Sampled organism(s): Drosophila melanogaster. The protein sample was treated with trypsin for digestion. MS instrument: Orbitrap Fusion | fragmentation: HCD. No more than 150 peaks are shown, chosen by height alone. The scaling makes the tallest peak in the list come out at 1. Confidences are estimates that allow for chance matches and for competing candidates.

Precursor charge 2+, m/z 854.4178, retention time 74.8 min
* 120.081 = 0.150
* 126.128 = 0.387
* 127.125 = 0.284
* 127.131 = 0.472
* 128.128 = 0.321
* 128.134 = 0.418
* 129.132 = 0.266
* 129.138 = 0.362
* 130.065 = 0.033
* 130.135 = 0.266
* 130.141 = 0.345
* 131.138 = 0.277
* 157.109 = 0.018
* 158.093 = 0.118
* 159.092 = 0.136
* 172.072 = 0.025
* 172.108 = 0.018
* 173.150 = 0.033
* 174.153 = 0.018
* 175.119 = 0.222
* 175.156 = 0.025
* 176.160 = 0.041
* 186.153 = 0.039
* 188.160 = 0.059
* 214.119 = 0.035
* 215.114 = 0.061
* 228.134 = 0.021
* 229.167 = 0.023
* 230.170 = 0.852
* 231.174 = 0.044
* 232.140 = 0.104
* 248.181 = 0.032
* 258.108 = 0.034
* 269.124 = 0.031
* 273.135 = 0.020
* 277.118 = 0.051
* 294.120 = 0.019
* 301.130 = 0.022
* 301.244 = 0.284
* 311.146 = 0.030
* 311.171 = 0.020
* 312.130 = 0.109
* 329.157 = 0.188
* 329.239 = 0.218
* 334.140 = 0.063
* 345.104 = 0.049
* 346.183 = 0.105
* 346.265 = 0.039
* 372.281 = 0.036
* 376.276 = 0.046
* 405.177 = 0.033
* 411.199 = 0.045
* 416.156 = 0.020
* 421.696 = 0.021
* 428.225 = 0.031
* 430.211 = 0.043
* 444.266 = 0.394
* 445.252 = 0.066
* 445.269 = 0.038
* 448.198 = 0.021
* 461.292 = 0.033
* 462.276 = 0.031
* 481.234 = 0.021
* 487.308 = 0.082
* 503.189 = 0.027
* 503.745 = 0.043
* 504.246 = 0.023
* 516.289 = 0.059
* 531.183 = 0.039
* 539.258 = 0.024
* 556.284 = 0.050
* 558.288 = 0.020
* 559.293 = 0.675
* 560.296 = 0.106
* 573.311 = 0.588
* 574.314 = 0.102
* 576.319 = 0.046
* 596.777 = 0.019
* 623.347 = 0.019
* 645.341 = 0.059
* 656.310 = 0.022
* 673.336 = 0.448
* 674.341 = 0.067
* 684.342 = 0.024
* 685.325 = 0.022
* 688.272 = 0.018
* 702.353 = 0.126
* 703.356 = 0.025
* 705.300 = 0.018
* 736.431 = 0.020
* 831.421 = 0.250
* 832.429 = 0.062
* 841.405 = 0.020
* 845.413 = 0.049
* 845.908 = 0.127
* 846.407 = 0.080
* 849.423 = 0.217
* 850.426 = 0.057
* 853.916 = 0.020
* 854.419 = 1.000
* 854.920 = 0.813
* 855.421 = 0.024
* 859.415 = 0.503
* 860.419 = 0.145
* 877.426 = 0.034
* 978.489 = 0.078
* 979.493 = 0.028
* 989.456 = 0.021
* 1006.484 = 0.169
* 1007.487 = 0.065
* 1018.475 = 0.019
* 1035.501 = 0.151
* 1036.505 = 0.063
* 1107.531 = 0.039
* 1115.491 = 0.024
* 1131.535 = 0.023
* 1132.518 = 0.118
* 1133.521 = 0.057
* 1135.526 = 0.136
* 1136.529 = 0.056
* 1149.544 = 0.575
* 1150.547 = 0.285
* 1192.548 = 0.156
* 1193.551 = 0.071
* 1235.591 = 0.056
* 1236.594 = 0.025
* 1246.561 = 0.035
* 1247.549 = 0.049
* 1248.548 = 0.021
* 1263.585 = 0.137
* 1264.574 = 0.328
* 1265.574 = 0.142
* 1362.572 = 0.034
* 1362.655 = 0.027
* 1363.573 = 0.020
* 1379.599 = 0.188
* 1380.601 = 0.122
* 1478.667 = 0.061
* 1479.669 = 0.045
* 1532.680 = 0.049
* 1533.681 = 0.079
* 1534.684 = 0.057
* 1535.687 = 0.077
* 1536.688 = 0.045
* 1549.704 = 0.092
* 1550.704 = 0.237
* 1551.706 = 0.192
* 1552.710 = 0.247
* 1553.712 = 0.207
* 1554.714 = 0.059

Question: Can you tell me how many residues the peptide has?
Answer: 13 residues in total.

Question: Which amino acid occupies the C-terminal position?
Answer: Arginine, written R.

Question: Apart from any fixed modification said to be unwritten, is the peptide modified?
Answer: Yes, it has a TMT 6/10/11-plex tag on the N-terminus.

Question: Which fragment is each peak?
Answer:
precursor++	854.42
tag ion	230.17
precursor++ 13C	854.92
b3	559.29
y6	573.31
y10	1149.54
b5	859.42
reporter ion	127.13
b4	673.34
reporter ion	128.13
b2	444.27
reporter ion	126.13
reporter ion	129.14
reporter ion	130.14
y11	1264.57
reporter ion	128.13
y10 13C	1150.55
reporter ion	127.13
a1	301.24
reporter ion	131.14
reporter ion	130.14
reporter ion	129.13
a5	831.42
y1	175.12
b1	329.24
y8	849.42
y12	1379.60
y3-NH3	329.16
b6	1006.48
b8	1192.55
y9	1035.50
immonium F	120.08
b5 13C	860.42
y11 13C	1265.57
b9	1263.59
b7	1135.53
immonium W	159.09
precursor-NH3++	845.91
y7	702.35
y12 13C	1380.60
y10-NH3	1132.52
y1-NH3	158.09
b3 13C	560.30
y3	346.18
y2	232.14
y6 13C	574.31
precursor-NH3++ 13C	846.41
a6	978.49
b8 13C	1193.55
b4 13C	674.34
y4	445.25
b6 13C	1007.49
FEG internal	334.14
y9 13C	1036.51
a5 13C	832.43
y2-NH3	215.11
y5	516.29
a4	645.34
y10-NH3 13C	1133.52
y8 13C	850.43
b7 13C	1136.53
a9	1235.59
FE internal	277.12
y6-NH3	556.28
y11-NH3	1247.55
precursor-H2O++	845.41
DDN internal	345.10
tag ion 13C	231.17
a7	1107.53
DDNW internal	531.18
b2 13C	445.27
VN internal	214.12
b9-NH3	1246.56
y12-NH3	1362.57
EGA internal	258.11
FEGA internal	405.18
y4-NH3	428.23
a6 13C	979.49
b10	1362.66
NG internal	172.07
a9 13C	1236.59
y7 13C	703.36
precursor++ 13C2	855.42
y7-H2O	684.34
y10-H2O	1131.54
NW internal	301.13
b4-NH3	656.31
y7-NH3	685.33
GAV internal	228.13
b6-NH3	989.46
y11-NH3 13C	1248.55
NWF internal	448.20
DNW internal	416.16
NW-CO internal	273.14
b5-H2O	841.41
y12-NH3 13C	1363.57
y9-NH3	1018.48
y1-H2O	157.11

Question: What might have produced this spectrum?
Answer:
1) (+229.16)-VDDNWFEGAVNGR (prob. 99%)

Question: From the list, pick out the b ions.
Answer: b1, b2, b3, b4, b5, b6, b7, b8, b9 and b10.

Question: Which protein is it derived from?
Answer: Endophilin-A (EndoA, Q8T390), residues 338 to 350.

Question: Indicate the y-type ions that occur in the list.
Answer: y1, y2, y3, y4, y5, y6, y7, y8, y9, y10, y11 and y12.

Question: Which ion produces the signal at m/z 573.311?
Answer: Ion y6 is the peak at m/z 573.311: the last 6 residues (GAVNGR), charge 1+.